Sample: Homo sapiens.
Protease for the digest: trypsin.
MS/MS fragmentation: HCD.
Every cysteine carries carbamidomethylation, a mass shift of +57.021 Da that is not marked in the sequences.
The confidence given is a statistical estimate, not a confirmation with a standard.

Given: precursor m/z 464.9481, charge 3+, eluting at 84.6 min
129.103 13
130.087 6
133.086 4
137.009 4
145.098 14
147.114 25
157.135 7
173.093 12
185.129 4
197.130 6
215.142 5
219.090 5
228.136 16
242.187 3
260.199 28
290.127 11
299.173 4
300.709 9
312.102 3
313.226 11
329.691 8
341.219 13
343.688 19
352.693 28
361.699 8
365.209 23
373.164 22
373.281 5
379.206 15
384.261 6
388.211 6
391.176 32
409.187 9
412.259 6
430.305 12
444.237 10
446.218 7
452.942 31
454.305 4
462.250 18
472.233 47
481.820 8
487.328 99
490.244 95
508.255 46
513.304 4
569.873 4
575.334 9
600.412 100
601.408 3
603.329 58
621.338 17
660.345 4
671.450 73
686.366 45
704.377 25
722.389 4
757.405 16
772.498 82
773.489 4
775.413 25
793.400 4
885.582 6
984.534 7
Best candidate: (ac)-HGATVLTALGGILK
ID confidence: 0.99
PTMs: acetylation on the N-terminus; Mass error: +6.3 ppm; Intensity explained: 73%; Backbone bonds with an ion: 10 of 13; From protein: Myoglobin (MB, P02144); Observed mass: 1391.822 Da
Explained peaks:
147.114 → y(1)
260.199 → y(2)
373.281 → y(3)
430.305 → y(4)
487.328 → y(5)
600.412 → y(6)
300.709 → y(6)^2+
671.450 → y(7)
772.498 → y(8)
885.582 → y(9)
409.187 → b(4)
508.255 → b(5)
621.338 → b(6)
722.389 → b(7)
361.699 → b(7)^2+
129.103 → y(1)-18
130.087 → y(1)-17
242.187 → y(2)-18
569.873 → y(12)-18^2+
219.090 → b(2)-18
290.127 → b(3)-18
391.176 → b(4)-18
490.244 → b(5)-18
603.329 → b(6)-18
704.377 → b(7)-18
352.693 → b(7)-18^2+
775.413 → b(8)-18
388.211 → b(8)-18^2+
145.098 → internal-AT-28
157.135 → internal-AL-28
173.093 → internal-AT
185.129 → internal-AL
197.130 → internal-LT-18
215.142 → internal-LT
228.136 → internal-LGG
299.173 → internal-ALGG
341.219 → internal-LGGI